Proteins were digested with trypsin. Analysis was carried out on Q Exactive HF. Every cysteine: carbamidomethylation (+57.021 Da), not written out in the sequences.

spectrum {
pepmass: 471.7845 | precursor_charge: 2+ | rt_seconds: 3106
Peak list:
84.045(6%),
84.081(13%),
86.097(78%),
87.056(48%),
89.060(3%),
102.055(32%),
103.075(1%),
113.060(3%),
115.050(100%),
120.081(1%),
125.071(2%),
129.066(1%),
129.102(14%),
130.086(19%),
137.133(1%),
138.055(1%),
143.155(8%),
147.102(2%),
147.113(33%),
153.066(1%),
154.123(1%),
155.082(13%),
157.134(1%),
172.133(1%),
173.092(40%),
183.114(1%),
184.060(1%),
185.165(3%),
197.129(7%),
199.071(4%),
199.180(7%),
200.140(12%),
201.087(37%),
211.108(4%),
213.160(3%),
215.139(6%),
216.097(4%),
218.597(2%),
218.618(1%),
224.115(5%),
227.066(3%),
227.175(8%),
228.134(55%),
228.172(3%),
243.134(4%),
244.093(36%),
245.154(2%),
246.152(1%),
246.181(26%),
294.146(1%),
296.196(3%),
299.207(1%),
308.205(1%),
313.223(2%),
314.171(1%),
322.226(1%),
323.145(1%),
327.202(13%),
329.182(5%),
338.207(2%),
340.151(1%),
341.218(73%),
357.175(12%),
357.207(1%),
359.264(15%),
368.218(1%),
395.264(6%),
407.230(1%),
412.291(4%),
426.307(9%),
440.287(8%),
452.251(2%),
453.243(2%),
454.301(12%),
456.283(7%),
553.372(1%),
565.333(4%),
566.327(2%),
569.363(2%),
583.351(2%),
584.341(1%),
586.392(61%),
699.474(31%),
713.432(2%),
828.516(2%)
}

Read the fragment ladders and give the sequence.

The precursor ion at m/z 471.7845 carries charge 2+, so its neutral mass is 941.554 Da.

Take water plus a proton (19.018) as the start and read the y series from the C-terminus:
y1 147.113: +128.095 = K
y2 246.181: +99.068 = V
y3 359.264: +113.083 = L/I
y5 586.392: +227.128 = a gap consistent with A + R, or L/I + N, or Q + V
y6 699.474: +113.082 = L/I
y7 828.516: +129.042 = E
Mass difference, last y ion to MH+: 114.05 = a mass that would fit N, or G + G

Series: b; read from: N-terminus; start: a proton (1.007):
b(n) 115.050: +114.043 = a mass that would fit N, or G + G
b(n) 244.093: +129.043 = E
b(n) 357.175: +113.082 = L/I

Partial sequence: [gap 114.043]EL[gap 227.128]LVK. Read L as L or I.

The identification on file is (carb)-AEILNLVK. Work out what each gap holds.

Gap 114.043 -> (carb)-A (114.043)
Gap 227.128 -> LN (227.127)
Peptide mass: 941.555 Da (calculated).

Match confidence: good
Peak assignments: b1 at 115.050 | imm(L/I) at 86.097 | int. ILN at 341.218 | y5 at 586.392 | int. LN at 228.134 | a1 at 87.056 | b2 at 244.093 | y1 at 147.113 | imm(E) at 102.055 | y6 at 699.474 | y2 at 246.181 | y1-17 at 130.086 | y3 at 359.264 | y1-18 at 129.102 | int. NLV at 327.202 | imm(K-17) at 84.081 | int. ILNL at 454.301 | b3 at 357.175 | int. LN-28 at 200.140 | int. IL at 227.175 | int. LNLV at 440.287 | y4-17 at 456.283 | int. IL-28 at 199.180 | imm(E-18) at 84.045 | int. EI-28 at 215.139 | a3 at 329.182 | int. EI at 243.134 | a2 at 216.097 | y2-18 at 228.172 | int. LV at 213.160 | int. LV-28 at 185.165 | b4-18 at 452.251 | y7 at 828.516 | y5-17 at 569.363